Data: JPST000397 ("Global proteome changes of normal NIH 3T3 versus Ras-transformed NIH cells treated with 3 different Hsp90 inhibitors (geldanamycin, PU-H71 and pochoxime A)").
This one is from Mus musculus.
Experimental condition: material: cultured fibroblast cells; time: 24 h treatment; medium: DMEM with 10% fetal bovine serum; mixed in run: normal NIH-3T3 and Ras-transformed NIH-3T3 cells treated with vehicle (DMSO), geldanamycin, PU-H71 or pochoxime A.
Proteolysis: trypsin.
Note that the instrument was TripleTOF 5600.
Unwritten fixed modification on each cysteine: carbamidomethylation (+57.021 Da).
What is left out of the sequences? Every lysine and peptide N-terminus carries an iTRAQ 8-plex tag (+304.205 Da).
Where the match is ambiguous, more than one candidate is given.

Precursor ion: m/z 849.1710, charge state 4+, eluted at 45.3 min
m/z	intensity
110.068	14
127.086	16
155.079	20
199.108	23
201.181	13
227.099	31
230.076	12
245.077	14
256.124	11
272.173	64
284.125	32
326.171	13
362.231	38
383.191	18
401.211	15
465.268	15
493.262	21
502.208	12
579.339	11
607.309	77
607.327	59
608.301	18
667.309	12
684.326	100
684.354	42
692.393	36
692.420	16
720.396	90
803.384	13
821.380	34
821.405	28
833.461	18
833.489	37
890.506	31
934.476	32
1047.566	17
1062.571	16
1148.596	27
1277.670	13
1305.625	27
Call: GMNLLGGDENLGPEVGMQETLLHPGEEPR 99%
Chemical formula: C137[13C]7H233N40[15N]O49S2; Precursor error: -2.9 ppm; Share of listed intensity explained: 74%; Backbone bonds with an ion: 16 of 28; From protein: Protein SON (Son, Q9QX47); Position in protein: 1515-1543; Taxon: Mus musculus; Precursor neutral mass: 3392.655 Da
Fragment annotation: y2 at 272.173; y3 at 401.211; y6 at 684.326; y7 at 821.380; y8 at 934.476; y9 at 1047.566; y10 at 1148.596; y11 at 1277.670; b1 at 362.231; b2 at 493.262; b3 at 607.309; b4 at 720.396; b5 at 833.489; b6 at 890.506; b8 at 1062.571; b10 at 1305.625; y6-NH3 at 667.309; y7-H2O at 803.384; a2 at 465.268; GP-CO internal at 127.086; GP internal at 155.079; PE-CO internal at 199.108; PE internal at 227.099; GGD internal at 230.076; DE internal at 245.077; PEV internal at 326.171; GPEV internal at 383.191; Imm-H at 110.068